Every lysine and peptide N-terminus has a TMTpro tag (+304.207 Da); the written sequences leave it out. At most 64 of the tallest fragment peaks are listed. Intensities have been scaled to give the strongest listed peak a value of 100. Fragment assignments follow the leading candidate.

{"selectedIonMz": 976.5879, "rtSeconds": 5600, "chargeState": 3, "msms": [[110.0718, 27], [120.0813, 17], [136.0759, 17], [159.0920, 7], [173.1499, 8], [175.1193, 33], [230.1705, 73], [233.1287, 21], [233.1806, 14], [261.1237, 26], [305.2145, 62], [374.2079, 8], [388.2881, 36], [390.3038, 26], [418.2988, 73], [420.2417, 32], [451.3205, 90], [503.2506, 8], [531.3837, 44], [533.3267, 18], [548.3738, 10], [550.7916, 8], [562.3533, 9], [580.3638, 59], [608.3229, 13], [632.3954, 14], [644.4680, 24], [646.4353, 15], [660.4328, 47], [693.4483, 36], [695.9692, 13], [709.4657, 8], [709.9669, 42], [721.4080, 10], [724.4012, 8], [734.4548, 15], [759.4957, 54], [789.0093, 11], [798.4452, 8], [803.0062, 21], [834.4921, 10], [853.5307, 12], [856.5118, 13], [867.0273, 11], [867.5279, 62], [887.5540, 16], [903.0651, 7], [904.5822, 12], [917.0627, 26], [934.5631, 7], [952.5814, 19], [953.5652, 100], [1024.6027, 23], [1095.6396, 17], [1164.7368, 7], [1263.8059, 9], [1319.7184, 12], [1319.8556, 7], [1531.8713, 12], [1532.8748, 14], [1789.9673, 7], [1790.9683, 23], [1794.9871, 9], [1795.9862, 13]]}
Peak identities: imm. Y = 136.0759, imm. W = 159.0920, int. PY-CO = 233.1287, int. PY = 261.1237, intact tag = 305.2145, int. PYI = 374.2079, a1 = 390.3038, b1 = 418.2988, y4-NH3++ = 420.2417, y1 = 451.3205, int. PYIE = 503.2506, b2 = 531.3837, y2-H2O = 562.3533, y2 = 580.3638, b3 = 644.4680, b6++ = 660.4328, y3 = 693.4483, b7++ = 709.9669, b4 = 759.4957, b8++ = 803.0062, y4 = 856.5118, b9++ = 867.5279, b5 = 887.5540, b10++ = 917.0627, b11++ = 952.5814, y5 = 953.5652, y6 = 1024.6027, y7 = 1095.6396, b6 = 1319.8556
Peptide: LLLDQKVWEVAAPYIEK [high]
Mods: only the fixed ones
Elemental formula: C120[13C]21H226N24[15N]6O35
Calculated mass: 2926.7354 Da
Explained intensity: 65%
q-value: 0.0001
Source protein: Histidine ammonia-lyase (Hal, P35492)
Protein positions: 606-622
Stretches of unproven order: none

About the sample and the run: The sample was taken from Mus musculus. The sample: run type: fraction series; material: liver; fraction: 15. Proteolysis was carried out with trypsin. The fragmentation method was HCD, and the measurements were made on Orbitrap Exploris 480.